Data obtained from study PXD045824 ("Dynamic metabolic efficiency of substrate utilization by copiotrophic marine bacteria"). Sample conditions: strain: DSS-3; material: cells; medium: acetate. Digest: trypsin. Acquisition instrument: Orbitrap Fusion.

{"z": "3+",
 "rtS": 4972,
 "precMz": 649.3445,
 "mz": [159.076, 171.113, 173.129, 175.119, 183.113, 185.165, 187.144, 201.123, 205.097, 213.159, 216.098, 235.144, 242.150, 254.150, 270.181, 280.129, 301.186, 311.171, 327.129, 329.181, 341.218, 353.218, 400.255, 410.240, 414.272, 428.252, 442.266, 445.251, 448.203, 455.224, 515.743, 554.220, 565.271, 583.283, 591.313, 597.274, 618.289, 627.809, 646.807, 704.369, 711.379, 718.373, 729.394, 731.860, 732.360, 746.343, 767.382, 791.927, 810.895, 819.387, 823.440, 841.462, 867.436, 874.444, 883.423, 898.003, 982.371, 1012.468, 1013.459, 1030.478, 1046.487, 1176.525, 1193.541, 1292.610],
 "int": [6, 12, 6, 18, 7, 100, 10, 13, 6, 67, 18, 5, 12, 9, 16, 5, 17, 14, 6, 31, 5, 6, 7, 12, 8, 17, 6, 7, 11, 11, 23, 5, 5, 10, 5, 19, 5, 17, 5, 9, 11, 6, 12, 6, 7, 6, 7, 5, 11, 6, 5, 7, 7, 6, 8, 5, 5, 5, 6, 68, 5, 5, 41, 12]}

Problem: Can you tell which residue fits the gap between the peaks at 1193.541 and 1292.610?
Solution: Gap of 99.069 observed, consistent with residue mass 99.068 for valine (V).

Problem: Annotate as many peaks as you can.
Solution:
y4: 448.203
y7 +DKQ: 819.387
y9 +PN: 1030.478
y9++: 515.743
y10 +Y: 1193.541
y10++: 597.274
y11 +V: 1292.610
y11++: 646.807
y13++ +GL: 731.860
y14++ +A: 767.382
y15++ +S: 810.895
y16++ +I: 867.436
b2 +LV: 213.159
y9-H2O: 1012.468
y9-NH3: 1013.459
y10-NH3: 1176.525
a2: 185.165
int SA: 159.076
int GL: 171.113
int IS-CO: 173.129
int IS-H2O: 183.113
int IS: 201.123
int SAG: 216.098
int AGL: 242.150
int GLV: 270.181
int PND: 327.129
int ISAG: 329.181
int AGLV: 341.218
int PNDK: 455.224
int PNDKQ: 583.283
int PNDKQK: 711.379
y13++ M+1: 732.360

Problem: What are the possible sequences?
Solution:
  LVISAGLVYPNDKQKGDE, probability 99%